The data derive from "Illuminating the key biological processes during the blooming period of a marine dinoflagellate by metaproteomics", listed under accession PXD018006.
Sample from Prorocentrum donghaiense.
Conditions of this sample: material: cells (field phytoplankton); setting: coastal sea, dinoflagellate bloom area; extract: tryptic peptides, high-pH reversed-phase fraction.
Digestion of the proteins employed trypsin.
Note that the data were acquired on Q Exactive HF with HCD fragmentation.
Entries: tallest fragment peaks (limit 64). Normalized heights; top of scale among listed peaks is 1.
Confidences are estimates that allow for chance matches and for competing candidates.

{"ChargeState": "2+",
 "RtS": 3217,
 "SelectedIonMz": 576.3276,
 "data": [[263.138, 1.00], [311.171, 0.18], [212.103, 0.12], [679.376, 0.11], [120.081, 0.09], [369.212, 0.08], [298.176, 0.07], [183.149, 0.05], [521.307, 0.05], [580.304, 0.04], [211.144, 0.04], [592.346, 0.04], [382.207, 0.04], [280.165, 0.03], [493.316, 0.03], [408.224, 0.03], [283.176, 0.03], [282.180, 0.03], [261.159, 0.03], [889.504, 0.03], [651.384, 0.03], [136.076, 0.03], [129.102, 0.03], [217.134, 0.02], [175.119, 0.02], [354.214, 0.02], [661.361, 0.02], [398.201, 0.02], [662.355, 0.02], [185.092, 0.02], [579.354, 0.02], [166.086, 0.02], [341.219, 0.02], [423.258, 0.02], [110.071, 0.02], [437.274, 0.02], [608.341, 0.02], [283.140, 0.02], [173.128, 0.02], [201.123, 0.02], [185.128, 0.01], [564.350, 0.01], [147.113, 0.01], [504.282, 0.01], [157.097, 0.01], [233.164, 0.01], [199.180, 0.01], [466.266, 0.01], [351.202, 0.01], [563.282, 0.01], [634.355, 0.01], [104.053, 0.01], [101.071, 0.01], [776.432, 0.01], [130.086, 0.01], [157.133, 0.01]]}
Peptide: SPIAPNVPLPF
Confidence in the match: firm
Modifications: none | Elemental formula: C56H86N12O14 | Calculated mass: 1150.6386 Da | Error: +1.7 ppm | Intensity explained: 83% | Bond coverage: 9 of 10 | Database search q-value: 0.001 | Termini: one end was not made by the enzyme | Residues whose order the peaks leave open: S1-P2
Peak identities:
120.08  F immonium
157.10  a_2
157.13  internal IA-CO
166.09  y_1
183.15  internal PI-CO
185.09  b_2
185.13  internal IA
211.14  internal PI
212.10  internal PN
263.14  y_2
280.17  b_3-H2O
282.18  internal PIA
283.14  internal APN
298.18  b_3
311.17  internal PNV
341.22  a_4
351.20  b_4-H2O
369.21  b_4
382.21  internal APNV
408.22  internal PNVP
466.27  b_5
521.31  internal PNVPL
563.28  b_6-NH3
580.30  b_6
592.35  internal PIAPNV
651.38  a_7
661.36  b_7-H2O
662.36  b_7-NH3
679.38  b_7
776.43  b_8
889.50  b_9